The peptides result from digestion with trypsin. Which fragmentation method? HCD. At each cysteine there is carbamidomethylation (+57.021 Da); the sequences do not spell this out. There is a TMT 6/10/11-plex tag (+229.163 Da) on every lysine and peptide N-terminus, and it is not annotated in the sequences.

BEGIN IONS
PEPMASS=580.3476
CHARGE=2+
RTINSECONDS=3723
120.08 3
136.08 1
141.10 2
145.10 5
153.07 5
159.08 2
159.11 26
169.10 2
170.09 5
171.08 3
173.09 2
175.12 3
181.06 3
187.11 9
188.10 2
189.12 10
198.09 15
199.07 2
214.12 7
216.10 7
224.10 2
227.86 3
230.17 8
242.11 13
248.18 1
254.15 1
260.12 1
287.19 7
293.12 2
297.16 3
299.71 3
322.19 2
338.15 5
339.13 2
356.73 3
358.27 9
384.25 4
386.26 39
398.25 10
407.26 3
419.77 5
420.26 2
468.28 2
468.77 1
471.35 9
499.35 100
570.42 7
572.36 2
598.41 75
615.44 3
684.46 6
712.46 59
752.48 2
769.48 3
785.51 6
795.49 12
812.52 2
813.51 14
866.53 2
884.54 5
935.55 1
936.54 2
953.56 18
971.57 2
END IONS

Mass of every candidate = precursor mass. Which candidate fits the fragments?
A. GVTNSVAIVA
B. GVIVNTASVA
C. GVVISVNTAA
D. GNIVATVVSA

B (GVIVNTASVA).

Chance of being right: 0.99
Fragment matches: 189.12 [y2], 287.19 [b1], 386.26 [b2], 499.35 [b3], 598.41 [b4], 712.46 [b5], 813.51 [b6], 884.54 [b7], 971.57 [b8], 795.49 [b6-H2O], 866.53 [b7-H2O], 953.56 [b8-H2O], 358.27 [a2], 471.35 [a3], 570.42 [a4], 684.46 [a5], 785.51 [a6], 145.10 [internal TA-CO], 159.08 [internal AS], 159.11 [internal SV-CO], 169.10 [internal SV-H2O], 173.09 [internal TA], 187.11 [internal SV], 188.10 [internal NT-CO], 198.09 [internal NT-H2O], 214.12 [internal VN], 216.10 [internal NT], 242.11 [internal TAS-H2O], 260.12 [internal TAS], 230.17 [tag ion]